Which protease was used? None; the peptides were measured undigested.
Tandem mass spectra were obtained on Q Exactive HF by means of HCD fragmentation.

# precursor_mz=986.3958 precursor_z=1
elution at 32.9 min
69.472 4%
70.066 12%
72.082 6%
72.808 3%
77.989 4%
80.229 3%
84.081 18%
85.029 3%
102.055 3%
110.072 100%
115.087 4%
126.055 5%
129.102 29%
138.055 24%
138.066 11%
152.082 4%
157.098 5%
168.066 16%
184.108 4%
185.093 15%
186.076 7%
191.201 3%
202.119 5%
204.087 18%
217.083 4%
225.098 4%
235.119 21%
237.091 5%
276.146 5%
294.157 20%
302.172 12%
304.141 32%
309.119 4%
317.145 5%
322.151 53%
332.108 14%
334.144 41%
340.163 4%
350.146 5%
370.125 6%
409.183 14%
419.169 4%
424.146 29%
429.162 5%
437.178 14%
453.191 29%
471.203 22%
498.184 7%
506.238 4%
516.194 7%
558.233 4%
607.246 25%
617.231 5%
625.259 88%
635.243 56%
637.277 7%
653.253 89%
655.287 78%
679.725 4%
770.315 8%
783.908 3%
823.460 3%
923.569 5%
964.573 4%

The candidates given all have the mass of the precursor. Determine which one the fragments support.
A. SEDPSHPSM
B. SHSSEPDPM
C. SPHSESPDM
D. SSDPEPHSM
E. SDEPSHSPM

Candidate A. b and y ions with a match: 11 for A, 2 for B, 4 for C, 3 for D and 8 for E.

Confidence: high, 99%
Identified fragments: 110.072 -> Imm-H, 653.253 -> b(6), 625.259 -> a(6), 655.287 -> y(6), 635.243 -> b(6)-H2O, 322.151 -> internal PSH, 334.144 -> y(3), 304.141 -> internal PSH-H2O, 453.191 -> y(4)-H2O, 471.203 -> y(4), 235.119 -> internal HP, 185.093 -> internal PS, 437.178 -> internal DPSH, 409.183 -> internal SHPS, 332.108 -> b(3), 70.066 -> Imm-P, 770.315 -> y(7), 516.194 -> b(5), 637.277 -> y(6)-H2O, 498.184 -> b(5)-H2O, 237.091 -> y(2), 157.098 -> internal PS-CO, 429.162 -> b(4), 225.098 -> internal SH, 558.233 -> y(5), 506.238 -> internal PSHPS, 217.083 -> b(2), 102.055 -> Imm-E